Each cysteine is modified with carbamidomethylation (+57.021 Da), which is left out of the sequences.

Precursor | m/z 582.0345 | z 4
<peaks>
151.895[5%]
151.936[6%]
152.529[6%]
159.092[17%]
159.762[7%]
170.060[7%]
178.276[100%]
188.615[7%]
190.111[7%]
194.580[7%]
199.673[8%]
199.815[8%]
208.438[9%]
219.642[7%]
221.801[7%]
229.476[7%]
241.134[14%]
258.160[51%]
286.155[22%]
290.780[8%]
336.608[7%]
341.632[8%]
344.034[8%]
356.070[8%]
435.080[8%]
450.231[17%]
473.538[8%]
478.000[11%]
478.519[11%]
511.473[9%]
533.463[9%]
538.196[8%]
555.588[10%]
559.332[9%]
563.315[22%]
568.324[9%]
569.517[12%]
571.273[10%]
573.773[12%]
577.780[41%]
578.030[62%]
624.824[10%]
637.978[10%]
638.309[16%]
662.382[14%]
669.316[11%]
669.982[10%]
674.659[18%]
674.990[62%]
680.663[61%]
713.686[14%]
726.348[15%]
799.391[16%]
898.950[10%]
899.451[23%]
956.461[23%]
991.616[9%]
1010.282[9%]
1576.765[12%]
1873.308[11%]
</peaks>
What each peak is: [(450.231, "y4"), (563.315, "y5"), (662.382, "y6"), (898.950, "y16++"), (956.461, "y17++"), (637.978, "y17+++"), (680.663, "y18+++"), (713.686, "y19+++"), (286.155, "b2"), (624.824, "y11-H2O++"), (258.160, "a2"), (577.780, "prec-NH3++++"), (159.092, "Imm-W"), (578.030, "prec-NH3++++ iso1"), (638.309, "y17+++ iso1")]
What it could be:
1. WVQDSINSEHTTHQVISSTR (90%)
Modified residues: none
Formula: C98H153N31O35
Mass error: -2.4 ppm
Cleavages seen: 7 of 19
Protein match: ATP-dependent DNA helicase CHL1 (CHL1, P22516)
Residues: 831-850
Protein's organism: Saccharomyces cerevisiae
Measured neutral mass: 2324.109 Da
Order not shown by the fragments: S5-Q14, S17-R20

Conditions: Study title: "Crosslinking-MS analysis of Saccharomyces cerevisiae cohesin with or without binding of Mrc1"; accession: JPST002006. Species sampled: Saccharomyces cerevisiae. Sample conditions: material: purified proteins (cohesin, Tof1-Csm3, Chl1); treatment: with Mrc1; extract: size exclusion chromatography crosslink enrichment; fraction: SEC fraction 7. The protein sample was treated with trypsin for digestion. Measured on Orbitrap Fusion Lumos.